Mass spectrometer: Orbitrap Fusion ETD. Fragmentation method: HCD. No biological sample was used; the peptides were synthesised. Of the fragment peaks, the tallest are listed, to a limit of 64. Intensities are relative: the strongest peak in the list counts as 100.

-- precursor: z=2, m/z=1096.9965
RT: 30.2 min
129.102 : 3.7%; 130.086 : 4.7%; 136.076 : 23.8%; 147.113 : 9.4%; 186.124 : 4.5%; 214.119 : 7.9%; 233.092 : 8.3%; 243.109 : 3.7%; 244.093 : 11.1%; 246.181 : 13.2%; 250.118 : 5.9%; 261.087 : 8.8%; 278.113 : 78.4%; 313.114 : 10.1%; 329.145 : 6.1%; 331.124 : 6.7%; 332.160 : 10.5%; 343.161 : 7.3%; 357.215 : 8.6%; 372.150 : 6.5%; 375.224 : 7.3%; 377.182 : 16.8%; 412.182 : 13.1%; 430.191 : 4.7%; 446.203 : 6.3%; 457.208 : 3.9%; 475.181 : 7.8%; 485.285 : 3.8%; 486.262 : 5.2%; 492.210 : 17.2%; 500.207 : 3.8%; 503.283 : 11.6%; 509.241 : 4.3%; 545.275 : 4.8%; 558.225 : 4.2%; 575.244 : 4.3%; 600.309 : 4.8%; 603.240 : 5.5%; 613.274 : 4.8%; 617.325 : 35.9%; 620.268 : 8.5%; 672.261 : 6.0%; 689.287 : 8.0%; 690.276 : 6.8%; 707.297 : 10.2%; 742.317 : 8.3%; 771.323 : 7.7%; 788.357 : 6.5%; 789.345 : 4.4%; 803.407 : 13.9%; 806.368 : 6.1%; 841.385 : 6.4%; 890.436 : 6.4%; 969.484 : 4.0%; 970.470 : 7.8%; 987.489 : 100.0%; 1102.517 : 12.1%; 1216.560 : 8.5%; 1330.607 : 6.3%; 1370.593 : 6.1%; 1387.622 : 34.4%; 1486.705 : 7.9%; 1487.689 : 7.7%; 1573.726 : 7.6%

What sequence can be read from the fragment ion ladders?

The precursor is at m/z 1096.9965, its charge is 2+, and its neutral mass is 2191.978 Da.

Take water plus a proton (19.018) as the start and read the y series from the C-terminus:
y1 147.113: +128.095 = K
y2 246.181: +99.068 = V
y3 375.224: +129.043 = E
y4 503.283: +128.059 = Q
y5 617.325: +114.042 = N
y6 803.407: +186.082 = W
y7 890.436: +87.029 = S
y8 987.489: +97.053 = P
y9 1102.517: +115.028 = D
y10 1216.560: +114.043 = N
y11 1330.607: +114.047 = N
y12 1387.622: +57.015 = G
y13 1486.705: +99.083 = V
y14 1573.726: +87.021 = S
Mass difference, last y ion to MH+: 619.26 = residues not identified by this step

b ions: N-terminus first, starting mass one proton (1.007):
b2 278.113: +277.106 = a gap, perhaps N + Y
b3 377.182: +99.069 = V
b4 492.210: +115.028 = D
b5 620.268: +128.058 = Q
b6 707.297: +87.029 = S
b7 806.368: +99.071 = V

Result: <277.106>VDQSVGNNDPSWNQEVK, incomplete where a mass is shown.

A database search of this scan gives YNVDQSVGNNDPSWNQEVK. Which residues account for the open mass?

YN weighs 277.106, for the gap of 277.106.
The peptide's calculated mass is 2191.977 Da.

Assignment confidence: almost certain
Assigned peaks:
y1-H2O	129.102
y1-NH3	130.086
immonium Y	136.076
y1	147.113
internal NV-CO	186.124
internal NV	214.119
internal NQ	243.109
internal DQ	244.093
y2	246.181
a2	250.118
b2-NH3	261.087
b2	278.113
internal DQS-H2O	313.114
internal NVD	329.145
internal DQS	331.124
internal VDQ	343.161
y3-H2O	357.215
internal NQE	372.150
y3	375.224
b3	377.182
internal VDQS	430.191
internal NVDQ	457.208
b4-NH3	475.181
b4	492.210
y4	503.283
internal WNQE	558.225
b5-NH3	603.240
internal PSWNQ	613.274
y5	617.325
b5	620.268
b6-H2O	689.287
b6-NH3	690.276
b6	707.297
internal PSWNQE	742.317
b7-H2O	788.357
b7-NH3	789.345
y6	803.407
b7	806.368
y7	890.436
y8-H2O	969.484
y8-NH3	970.470
y8	987.489
y9	1102.517
y10	1216.560
y11	1330.607
y12-NH3	1370.593
y12	1387.622
y13	1486.705
y13 M+1	1487.689
y14	1573.726